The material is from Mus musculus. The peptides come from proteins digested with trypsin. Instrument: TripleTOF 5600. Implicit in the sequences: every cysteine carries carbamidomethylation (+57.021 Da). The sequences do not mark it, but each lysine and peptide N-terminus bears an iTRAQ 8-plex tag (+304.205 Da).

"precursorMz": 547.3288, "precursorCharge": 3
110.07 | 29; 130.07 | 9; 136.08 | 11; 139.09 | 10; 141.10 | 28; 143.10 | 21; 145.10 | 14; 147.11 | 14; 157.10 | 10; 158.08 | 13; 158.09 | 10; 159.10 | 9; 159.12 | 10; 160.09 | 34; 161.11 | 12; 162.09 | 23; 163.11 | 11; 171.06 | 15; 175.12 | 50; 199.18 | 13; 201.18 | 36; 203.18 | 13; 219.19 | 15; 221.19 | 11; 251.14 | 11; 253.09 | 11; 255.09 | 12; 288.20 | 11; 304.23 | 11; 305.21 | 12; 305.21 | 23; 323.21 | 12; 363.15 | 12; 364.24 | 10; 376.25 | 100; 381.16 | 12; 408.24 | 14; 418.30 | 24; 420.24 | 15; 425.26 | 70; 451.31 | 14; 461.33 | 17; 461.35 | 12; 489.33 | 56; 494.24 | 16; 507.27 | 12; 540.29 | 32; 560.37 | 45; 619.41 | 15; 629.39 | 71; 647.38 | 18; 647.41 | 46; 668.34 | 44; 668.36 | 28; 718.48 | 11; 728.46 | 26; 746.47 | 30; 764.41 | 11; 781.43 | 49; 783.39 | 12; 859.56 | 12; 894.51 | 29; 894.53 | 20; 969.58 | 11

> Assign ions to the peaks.
175.12 -> y1 | 288.20 -> y2 | 425.26 -> y3 | 540.29 -> y4 | 668.34 -> y5 | 781.43 -> y6 | 894.51 -> y7 | 376.25 -> b1 | 489.33 -> b2 | 560.37 -> b3 | 647.41 -> b4 | 746.47 -> b5 | 859.56 -> b6 | 158.09 -> y1-NH3 | 408.24 -> y3-NH3 | 764.41 -> y6-NH3 | 629.39 -> b4-H2O | 728.46 -> b5-H2O | 461.33 -> a2 | 718.48 -> a5 | 253.09 -> internal DH | 110.07 -> imm H | 305.21 -> tag ion

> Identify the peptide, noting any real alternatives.
- ALASVLLQDHIR | 99%